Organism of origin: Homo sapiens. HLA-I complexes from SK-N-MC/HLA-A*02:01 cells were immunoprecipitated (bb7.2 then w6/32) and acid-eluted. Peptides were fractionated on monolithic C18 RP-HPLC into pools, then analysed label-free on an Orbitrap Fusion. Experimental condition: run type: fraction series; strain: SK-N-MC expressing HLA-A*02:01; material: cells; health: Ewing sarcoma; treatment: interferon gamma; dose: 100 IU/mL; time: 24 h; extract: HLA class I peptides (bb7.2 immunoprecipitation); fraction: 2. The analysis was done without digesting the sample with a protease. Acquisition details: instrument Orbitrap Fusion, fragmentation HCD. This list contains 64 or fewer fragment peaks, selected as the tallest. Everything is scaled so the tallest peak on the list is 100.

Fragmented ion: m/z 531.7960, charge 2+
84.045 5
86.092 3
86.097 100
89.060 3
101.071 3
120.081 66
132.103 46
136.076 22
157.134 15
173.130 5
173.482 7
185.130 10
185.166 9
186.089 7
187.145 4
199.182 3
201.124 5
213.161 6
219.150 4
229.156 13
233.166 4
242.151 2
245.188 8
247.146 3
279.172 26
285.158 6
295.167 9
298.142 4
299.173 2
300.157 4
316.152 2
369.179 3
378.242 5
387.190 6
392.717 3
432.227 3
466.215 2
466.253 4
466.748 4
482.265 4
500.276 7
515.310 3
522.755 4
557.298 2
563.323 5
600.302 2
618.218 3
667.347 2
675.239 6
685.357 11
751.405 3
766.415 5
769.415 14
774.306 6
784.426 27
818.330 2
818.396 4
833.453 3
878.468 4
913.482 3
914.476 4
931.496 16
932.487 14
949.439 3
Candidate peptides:
1) ALDSLGQVFI	almost certain, 99%
Theoretical neutral mass: 1061.5757 Da
Share of listed intensity explained: 71%
Cleavages seen: 8 of 9
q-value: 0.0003
Source protein: Tectonin beta-propeller repeat-containing protein 2 (TECPR2, O15040)
Protein positions: 1183-1192
Taxon: Homo sapiens
Measured neutral mass: 1061.577 Da
Order not shown by the fragments: A1-L2
Annotation: 86.097 -> imm(L/I), 120.081 -> imm(F), 132.103 -> y1, 784.426 -> b8, 279.172 -> y2, 931.496 -> b9, 157.134 -> a2, 685.357 -> b7, 185.130 -> b2, 500.276 -> b5, 186.089 -> internal GQ, 285.158 -> internal GQV, 387.190 -> b4, 563.323 -> y5, 766.415 -> b8-H2O, 84.045 -> imm(Q-NH3), 378.242 -> y3, 173.130 -> internal SL-CO, 201.124 -> internal SL, 482.265 -> b5-H2O, 300.157 -> b3, 298.142 -> internal LDS-H2O, 878.468 -> y8, 219.150 -> internal VF-CO, 914.476 -> b9-NH3, 913.482 -> b9-H2O, 101.071 -> imm(Q), 247.146 -> internal VF, 369.179 -> b4-H2O, 432.227 -> internal GQVF, 299.173 -> internal LGQ, 557.298 -> b6, 316.152 -> internal LDS, 667.347 -> b7-H2O